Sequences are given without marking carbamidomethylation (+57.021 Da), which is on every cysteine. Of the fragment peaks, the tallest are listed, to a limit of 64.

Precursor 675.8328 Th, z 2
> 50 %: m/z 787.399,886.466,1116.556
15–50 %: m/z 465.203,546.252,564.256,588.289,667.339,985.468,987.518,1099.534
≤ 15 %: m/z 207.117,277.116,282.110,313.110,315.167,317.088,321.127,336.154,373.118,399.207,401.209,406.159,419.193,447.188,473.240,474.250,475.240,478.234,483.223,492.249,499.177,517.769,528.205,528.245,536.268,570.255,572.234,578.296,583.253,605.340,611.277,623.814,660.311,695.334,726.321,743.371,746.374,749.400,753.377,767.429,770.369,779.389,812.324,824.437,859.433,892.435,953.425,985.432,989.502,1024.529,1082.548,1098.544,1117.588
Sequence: SFETVISNYYK - 99%
Elemental formula: C63H91N13O20; Intensity explained: 55%; Source protein: Response regulator receiver domain-containing protein (SAMN05444388_11078, A0A1M5SPD1); Position in protein: 246-256; Observed mass: 1349.651 Da
Ion assignments: 277.116 -> FE internal, 315.167 -> ISN internal, 336.154 -> a3, 447.188 -> b4-H2O, 465.203 -> b4, 473.240 -> y3, 528.205 -> SNYY internal, 546.252 -> b5-H2O, 570.255 -> y4-NH3, 746.374 -> b7-H2O, 770.369 -> y6-NH3, 787.399 -> y6, 886.466 -> y7, 987.518 -> y8, 1098.544 -> y9-H2O, 1099.534 -> y9-NH3, 1116.556 -> y9

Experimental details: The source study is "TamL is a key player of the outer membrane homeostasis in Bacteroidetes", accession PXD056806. The material is from Flavobacterium johnsoniae. Recorded for this sample: medium: CYE medium. Cleavage enzyme: trypsin. Measurements were performed with timsTOF Pro as the instrument.